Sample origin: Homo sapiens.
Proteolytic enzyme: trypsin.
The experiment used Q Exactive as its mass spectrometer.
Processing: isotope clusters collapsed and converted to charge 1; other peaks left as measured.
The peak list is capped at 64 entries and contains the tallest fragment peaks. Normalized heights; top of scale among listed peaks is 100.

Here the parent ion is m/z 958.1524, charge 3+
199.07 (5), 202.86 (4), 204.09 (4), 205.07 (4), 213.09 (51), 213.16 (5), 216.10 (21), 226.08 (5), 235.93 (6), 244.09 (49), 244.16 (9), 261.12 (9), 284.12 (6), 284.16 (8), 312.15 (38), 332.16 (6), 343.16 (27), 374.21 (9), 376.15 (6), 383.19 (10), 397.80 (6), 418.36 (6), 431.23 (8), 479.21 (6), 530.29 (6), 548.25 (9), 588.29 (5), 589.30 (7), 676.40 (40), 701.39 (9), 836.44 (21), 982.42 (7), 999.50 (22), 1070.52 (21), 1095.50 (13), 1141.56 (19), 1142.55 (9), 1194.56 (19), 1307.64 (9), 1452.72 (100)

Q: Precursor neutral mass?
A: 2871.435 Da, i.e. (m/z − 1.00728) × 3.

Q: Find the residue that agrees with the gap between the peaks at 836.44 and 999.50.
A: Delta = 163.06; match: tyrosine (Y) (residue mass 163.06).

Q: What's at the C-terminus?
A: K, that is, lysine.

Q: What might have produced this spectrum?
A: NEVTYDPYLVLIPDVAAYC[+57.0215]PAYVVK - secure, 99%

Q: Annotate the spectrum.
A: [(676.40, "y6"), (836.44, "y7 +C[+57.0215]"), (999.50, "y8 +Y"), (1070.52, "y9 +A"), (1141.56, "y10 +A"), (1452.72, "y13 +PDV"), (244.09, "b2 +NE"), (343.16, "b3 +V"), (982.42, "b8"), (1095.50, "b9 +L"), (1194.56, "b10 +V"), (1307.64, "b11 +L"), (226.08, "b2-H2O"), (216.10, "a2"), (213.09, "DP internal"), (213.16, "LV internal"), (261.12, "PY internal"), (312.15, "PDV internal"), (332.16, "PAY internal"), (374.21, "PYL internal"), (376.15, "YDP internal"), (383.19, "PDVA internal"), (431.23, "PAYV internal"), (479.21, "VTYD internal"), (530.29, "PAYVV internal")]